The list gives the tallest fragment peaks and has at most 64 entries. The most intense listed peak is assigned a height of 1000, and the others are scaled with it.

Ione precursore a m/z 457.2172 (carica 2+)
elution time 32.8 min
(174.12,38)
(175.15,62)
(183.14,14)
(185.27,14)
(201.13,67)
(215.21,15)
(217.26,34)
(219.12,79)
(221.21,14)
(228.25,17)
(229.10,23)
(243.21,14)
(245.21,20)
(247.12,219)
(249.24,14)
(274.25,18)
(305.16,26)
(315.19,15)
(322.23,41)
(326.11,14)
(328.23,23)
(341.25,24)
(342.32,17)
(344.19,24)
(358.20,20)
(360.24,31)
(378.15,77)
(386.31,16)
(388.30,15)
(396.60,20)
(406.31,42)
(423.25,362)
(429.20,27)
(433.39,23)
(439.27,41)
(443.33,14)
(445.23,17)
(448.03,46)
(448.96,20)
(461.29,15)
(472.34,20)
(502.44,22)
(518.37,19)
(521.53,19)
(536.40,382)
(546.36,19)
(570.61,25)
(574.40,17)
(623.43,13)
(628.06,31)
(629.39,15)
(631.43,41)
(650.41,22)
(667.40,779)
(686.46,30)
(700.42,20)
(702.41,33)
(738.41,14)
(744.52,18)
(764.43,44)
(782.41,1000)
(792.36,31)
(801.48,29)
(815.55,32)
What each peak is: 782.41 [y6], 667.40 [y5], 536.40 [y4], 423.25 [y3], 247.12 [b2], 219.12 [a2], 378.15 [b3], 175.15 [y1], 764.43 [y6-H2O], 406.31 [y3-NH3], 322.23 [y2], 360.24 [b3-H2O], 305.16 [y2-NH3], 229.10 [b2-H2O], 650.41 [y5-NH3]
Sequence: MDMITFR
Confidence: 0.99
Mods: none | Theoretical neutral mass: 912.4197 Da | Mass error: +0.1 ppm | Intensity explained: 74% | Cleavages seen: 6 of 6 | Observed mass: 912.420 Da

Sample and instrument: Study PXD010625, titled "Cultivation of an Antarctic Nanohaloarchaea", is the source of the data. Experimental condition: run type: fraction series; organism: Candidatus Nanohaloarchaeum antarcticus with Halorubrum lacusprofundi (enrichment co-culture); material: cells (whole cell protein extract); extract: SDS-PAGE gel slice, in-gel trypsin digest; fraction: gel slice 52-95 kDa. Cleavage enzyme: trypsin. MS instrument: Orbitrap Fusion Lumos. Fragments were measured at unit resolution, so match them within 0.5 m/z.